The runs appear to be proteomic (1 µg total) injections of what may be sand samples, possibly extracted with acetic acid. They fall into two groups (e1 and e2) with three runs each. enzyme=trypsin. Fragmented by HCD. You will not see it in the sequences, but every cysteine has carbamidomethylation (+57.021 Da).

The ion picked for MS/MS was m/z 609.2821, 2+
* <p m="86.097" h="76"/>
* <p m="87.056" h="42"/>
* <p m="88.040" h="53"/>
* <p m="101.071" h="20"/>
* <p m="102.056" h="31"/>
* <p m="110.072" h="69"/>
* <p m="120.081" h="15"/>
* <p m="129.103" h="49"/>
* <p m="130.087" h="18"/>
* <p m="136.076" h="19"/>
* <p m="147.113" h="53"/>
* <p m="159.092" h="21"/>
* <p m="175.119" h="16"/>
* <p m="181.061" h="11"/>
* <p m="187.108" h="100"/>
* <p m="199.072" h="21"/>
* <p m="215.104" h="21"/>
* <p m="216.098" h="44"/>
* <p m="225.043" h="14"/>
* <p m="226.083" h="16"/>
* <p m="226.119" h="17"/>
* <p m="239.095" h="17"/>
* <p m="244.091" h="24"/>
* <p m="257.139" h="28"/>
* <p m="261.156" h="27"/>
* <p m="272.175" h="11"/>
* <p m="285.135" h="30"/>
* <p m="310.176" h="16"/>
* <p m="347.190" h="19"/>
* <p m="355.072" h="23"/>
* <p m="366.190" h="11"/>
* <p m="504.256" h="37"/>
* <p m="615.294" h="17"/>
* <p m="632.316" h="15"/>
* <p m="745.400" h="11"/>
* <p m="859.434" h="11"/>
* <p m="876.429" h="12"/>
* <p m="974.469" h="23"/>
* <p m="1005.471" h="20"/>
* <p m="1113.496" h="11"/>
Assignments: 147.113 y1 | 261.156 y2 | 504.256 y4 | 632.316 y5 | 745.400 y6 | 859.434 y7 | 974.469 y8 | 244.091 b2 | 129.103 y1-H2O | 130.087 y1-NH3 | 615.294 y5-NH3 | 226.083 b2-H2O | 87.056 a1 | 216.098 a2 | 86.097 immonium L/I | 88.040 immonium D | 101.071 immonium Q | 102.056 immonium E | 159.092 immonium W
Rank 1: NEDNLQGWNK
Confidence: 99%
Chemical formula: C51H76N16O19
Intensity explained: 54%
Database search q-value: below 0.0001